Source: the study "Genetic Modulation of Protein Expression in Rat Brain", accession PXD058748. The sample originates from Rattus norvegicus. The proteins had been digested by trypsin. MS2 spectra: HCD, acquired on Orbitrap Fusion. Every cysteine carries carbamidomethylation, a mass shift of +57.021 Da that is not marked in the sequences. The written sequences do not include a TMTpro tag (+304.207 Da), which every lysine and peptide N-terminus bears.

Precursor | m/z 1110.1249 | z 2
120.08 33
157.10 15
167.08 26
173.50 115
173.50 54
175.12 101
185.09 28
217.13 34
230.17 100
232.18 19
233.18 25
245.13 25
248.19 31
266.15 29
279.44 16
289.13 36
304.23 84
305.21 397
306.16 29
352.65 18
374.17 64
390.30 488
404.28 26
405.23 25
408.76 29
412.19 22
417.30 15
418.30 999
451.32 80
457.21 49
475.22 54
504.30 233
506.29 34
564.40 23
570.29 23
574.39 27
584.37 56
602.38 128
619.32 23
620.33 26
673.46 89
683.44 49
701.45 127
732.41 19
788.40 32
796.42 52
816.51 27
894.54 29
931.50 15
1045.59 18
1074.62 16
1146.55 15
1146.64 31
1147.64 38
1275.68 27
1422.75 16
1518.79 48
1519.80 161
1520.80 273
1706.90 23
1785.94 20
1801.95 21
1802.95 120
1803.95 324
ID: LPSVPFETIQALDVVMR
Certainty: very high, 99%
PTMs: only the fixed ones; Molecular formula: C95[13C]7H168N22[15N]2O28S; Theoretical neutral mass: 2218.2356 Da; Stretches of unproven order: P2-S3, P5-E7, T8-I9, Q10-A11
What each peak is:
| m/z | ion |
|---|---|
| 120.08 | Imm-F |
| 157.10 | internal-PS-CO |
| 167.08 | internal-PS-H2O |
| 175.12 | y1+ |
| 185.09 | internal-PS |
| 217.13 | internal-PF-CO |
| 245.13 | internal-PF |
| 289.13 | y2-NH3+ |
| 305.21 | intact tag |
| 306.16 | y2+ |
| 374.17 | internal-PFE |
| 390.30 | a1+ |
| 405.23 | y3+ |
| 418.30 | b1+ |
| 475.22 | internal-PFET |
| 504.30 | y4+ |
| 574.39 | a3+ |
| 584.37 | b3-H2O+ |
| 602.38 | b3+ |
| 619.32 | y5+ |
| 673.46 | a4+ |
| 683.44 | b4-H2O+ |
| 701.45 | b4+ |
| 732.41 | y6+ |
| 931.50 | y8+ |
| 1074.62 | b7+ |
| 1518.79 | y13+ |
| 1801.95 | y16+ |